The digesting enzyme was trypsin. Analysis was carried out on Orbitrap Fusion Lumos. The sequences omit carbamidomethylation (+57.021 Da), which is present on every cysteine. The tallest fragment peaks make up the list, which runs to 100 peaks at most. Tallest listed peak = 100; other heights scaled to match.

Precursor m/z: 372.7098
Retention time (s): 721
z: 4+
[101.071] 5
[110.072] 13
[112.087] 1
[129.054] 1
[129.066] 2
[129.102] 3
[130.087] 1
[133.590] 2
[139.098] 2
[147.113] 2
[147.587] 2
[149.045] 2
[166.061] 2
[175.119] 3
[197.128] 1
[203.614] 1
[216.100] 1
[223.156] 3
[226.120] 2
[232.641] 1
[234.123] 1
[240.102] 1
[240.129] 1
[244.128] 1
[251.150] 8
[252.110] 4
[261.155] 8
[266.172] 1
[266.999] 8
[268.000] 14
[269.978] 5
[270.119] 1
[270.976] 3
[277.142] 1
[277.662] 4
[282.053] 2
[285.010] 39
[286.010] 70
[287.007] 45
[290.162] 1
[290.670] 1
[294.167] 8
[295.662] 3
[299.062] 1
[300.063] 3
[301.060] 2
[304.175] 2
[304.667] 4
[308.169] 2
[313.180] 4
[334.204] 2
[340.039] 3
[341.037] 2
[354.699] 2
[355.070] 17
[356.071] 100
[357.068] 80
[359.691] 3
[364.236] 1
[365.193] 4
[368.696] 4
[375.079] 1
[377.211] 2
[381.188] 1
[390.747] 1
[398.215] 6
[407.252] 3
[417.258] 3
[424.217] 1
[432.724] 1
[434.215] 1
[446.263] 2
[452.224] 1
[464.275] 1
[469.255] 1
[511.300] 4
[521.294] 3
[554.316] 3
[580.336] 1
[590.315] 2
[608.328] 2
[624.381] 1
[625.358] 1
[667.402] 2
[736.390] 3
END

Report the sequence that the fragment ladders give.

Precursor (4+) at m/z 372.7098: neutral mass 1486.810 Da.

The y series goes from the C-terminus, and its starting value is water plus a proton (19.018):
y1 147.113: +128.095 = K
y2 261.155: +114.042 = N
y3 398.215: +137.060 = H
y4 511.300: +113.085 = L/I
y5 624.381: +113.081 = L/I
Spacing between the final y ion and MH+: 863.44 = a gap, not read here

b fragments, read from the N-terminus, starting with one proton (1.007):
b2 294.167: +293.160 = perhaps H + R (order unknown)
b3 407.252: +113.085 = L/I
b4 464.275: +57.023 = G
b5 521.294: +57.019 = G
b6 608.328: +87.034 = S
b7 736.390: +128.062 = Q

Between the cleavages of b 736.390 and y 624.381, by the precursor mass: 128.05 = Q

These singly charged ions give only part of the sequence: [293.160 Da]LGGSQQLLHNK. L stands for leucine or isoleucine, which have the same mass.

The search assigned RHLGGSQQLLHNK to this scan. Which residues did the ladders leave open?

293.160: RH, 293.160 by calculation
Its calculated mass is 1486.812 Da, and the precursor gives 1486.810.

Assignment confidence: confident, 99%
Peak annotations:
- y1 +K, 147.113
- y2 +N, 261.155
- y3 +H, 398.215
- y4 +L, 511.300
- y5 +L, 624.381
- b2 +RH, 294.167
- b2^2+, 147.587
- b3 +L, 407.252
- b4 +G, 464.275
- b4^2+, 232.641
- b5 +G, 521.294
- b6 +S, 608.328
- b6^2+, 304.667
- b7 +Q, 736.390
- b7^2+, 368.696
- b8^2+ +Q, 432.724
- y1-18, 129.102
- y1-17, 130.087
- y2-17, 244.128
- y3-17, 381.188
- b2-17, 277.142
- b4-18, 446.263
- b6-18, 590.315
- b6-18^2+, 295.662
- b7-18^2+, 359.691
- b8-17^2+, 424.217
- a2, 266.172
- a6, 580.336
- immonium Q, 101.071
- immonium H, 110.072
- immonium R-17, 112.087